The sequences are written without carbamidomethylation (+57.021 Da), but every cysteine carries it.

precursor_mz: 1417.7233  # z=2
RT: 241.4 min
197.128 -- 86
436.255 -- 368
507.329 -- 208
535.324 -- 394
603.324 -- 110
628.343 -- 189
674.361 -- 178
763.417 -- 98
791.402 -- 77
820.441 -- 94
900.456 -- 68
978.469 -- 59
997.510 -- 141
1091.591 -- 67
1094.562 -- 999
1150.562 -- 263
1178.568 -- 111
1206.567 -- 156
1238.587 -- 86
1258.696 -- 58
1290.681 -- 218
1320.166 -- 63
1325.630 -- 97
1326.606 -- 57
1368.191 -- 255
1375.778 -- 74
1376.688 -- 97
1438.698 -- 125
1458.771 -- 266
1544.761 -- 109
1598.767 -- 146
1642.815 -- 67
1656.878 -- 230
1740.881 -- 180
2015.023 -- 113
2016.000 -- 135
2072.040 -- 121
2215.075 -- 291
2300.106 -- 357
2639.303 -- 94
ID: VPPLQPMGPTCPTPAPVPPPEAPSPFR - confident
Modified residues: only the fixed ones
Chemical formula: C130H200N32O35S2
Intensity explained: 76%
Cleavages seen: 13 of 26
From protein: Proline-, glutamic acid- and leucine-rich protein 1 (PELP1, Q8IZL8)
Protein positions: 635-661
Ions assigned: y5 603.324; y6 674.361; y8 900.456; y9 997.510; y10 1094.562; y12 1290.681; y14 1458.771; y16 1656.878; y19 2015.023; y20 2072.040; y22 2300.106; y22^2+ 1150.562; y26^2+ 1368.191; b2 197.128; b5 535.324; b7 763.417; b8 820.441; b11 1178.568; b15 1544.761; b17 1740.881; b22-NH3 2215.075; a5 507.329; internal PPLQ 436.255

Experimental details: Sample origin: Homo sapiens. Recorded for this sample: strain: LoVo. Protease for the digest: trypsin. Precursor fragmentation: HCD.